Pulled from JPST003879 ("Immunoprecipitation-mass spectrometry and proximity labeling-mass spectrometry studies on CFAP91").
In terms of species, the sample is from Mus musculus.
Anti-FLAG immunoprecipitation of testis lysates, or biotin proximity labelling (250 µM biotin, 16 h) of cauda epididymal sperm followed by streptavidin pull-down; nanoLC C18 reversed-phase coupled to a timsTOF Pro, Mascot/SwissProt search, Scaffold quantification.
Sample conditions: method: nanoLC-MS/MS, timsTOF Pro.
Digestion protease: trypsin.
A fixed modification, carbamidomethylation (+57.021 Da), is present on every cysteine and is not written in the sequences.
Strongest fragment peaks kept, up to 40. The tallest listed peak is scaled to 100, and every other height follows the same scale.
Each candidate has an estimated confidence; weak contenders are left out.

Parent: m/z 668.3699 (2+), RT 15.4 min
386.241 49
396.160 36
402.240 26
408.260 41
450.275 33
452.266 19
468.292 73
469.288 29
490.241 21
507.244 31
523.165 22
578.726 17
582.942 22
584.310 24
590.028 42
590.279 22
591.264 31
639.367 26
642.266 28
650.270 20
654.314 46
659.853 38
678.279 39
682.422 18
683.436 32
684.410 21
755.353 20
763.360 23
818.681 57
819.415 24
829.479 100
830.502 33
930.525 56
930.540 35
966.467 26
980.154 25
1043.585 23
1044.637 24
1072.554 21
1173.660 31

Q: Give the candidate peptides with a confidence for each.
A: YEITFTLPPVR [99%]

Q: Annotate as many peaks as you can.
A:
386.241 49 ?
396.160 36 ?
402.240 26 ?
408.260 41 ?
450.275 33 ?
452.266 19 ?
468.292 73 y4+
469.288 29 ?
490.241 21 ?
507.244 31 b4+
523.165 22 ?
578.726 17 ?
582.942 22 ?
584.310 24 ?
590.028 42 ?
590.279 22 ?
591.264 31 ?
639.367 26 ?
642.266 28 ?
650.270 20 ?
654.314 46 b5+
659.853 38 precursor-NH3++
678.279 39 ?
682.422 18 y6+
683.436 32 ?
684.410 21 ?
755.353 20 b6+
763.360 23 ?
818.681 57 ?
819.415 24 ?
829.479 100 ?
830.502 33 ?
930.525 56 ?
930.540 35 y8+
966.467 26 ?
980.154 25 ?
1043.585 23 ?
1044.637 24 ?
1072.554 21 ?
1173.660 31 ?

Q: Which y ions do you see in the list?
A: y4, y6 and y8.

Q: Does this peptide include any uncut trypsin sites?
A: Missed sites: 0.

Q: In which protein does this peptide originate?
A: Adipose-secreted signaling protein (Adissp, Q9D1K7), residues 64 to 74.

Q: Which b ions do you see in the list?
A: b4, b5 and b6.